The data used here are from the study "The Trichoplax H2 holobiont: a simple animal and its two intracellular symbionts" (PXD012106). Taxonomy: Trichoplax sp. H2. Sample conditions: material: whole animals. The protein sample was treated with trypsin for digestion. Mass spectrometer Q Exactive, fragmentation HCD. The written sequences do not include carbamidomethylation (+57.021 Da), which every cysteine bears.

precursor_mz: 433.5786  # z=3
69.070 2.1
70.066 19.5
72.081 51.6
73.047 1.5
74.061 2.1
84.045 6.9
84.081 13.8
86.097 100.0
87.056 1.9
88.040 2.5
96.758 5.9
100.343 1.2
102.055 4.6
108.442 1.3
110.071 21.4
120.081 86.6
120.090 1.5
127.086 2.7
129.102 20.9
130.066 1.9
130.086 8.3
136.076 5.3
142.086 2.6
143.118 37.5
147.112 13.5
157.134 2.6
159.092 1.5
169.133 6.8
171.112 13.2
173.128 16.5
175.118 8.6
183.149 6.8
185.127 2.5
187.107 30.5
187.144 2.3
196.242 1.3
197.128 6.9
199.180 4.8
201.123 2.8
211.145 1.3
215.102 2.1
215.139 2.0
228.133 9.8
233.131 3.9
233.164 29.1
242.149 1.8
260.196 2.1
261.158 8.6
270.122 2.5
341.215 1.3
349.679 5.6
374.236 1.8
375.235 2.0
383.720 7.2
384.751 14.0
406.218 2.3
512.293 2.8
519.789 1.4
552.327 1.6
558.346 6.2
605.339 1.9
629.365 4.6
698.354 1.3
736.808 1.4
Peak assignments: 175.118 = y1+ +R, 375.235 = y3+ +TV, 512.293 = y4+ +H, 698.354 = y6+ +AD, 349.679 = y6++, 406.218 = y7++ +L, 519.789 = y10++ +AVG, 261.158 = b2+ +FL, 233.164 = a2+, 143.118 = internal-AV-CO, 157.134 = internal-LA-CO, 171.112 = internal-AV, 173.128 = internal-TV-CO, 185.127 = internal-LA, 201.123 = internal-TV, 228.133 = internal-AVG, 242.149 = internal-GLA, 341.215 = internal-LAVG, 72.081 = imm(V), 74.061 = imm(T), 86.097 = imm(L/I), 88.040 = imm(D), 110.071 = imm(H), 120.081 = imm(F)
Possible peptides:
#1 FLAVGLADHTVR | 95%
PTMs: none; Monoisotopic mass: 1297.7143 Da; Error: -0.2 ppm; Backbone bonds with an ion: 6 of 11; Protein match: Splicing factor 3B subunit 3 (TRIADDRAFT_49802, B3RJF1); Position in protein: 604-615; Observed mass: 1297.714 Da; Order not fixed by the main ion series: F1-L2, A3-G5, A7-D8, T10-V11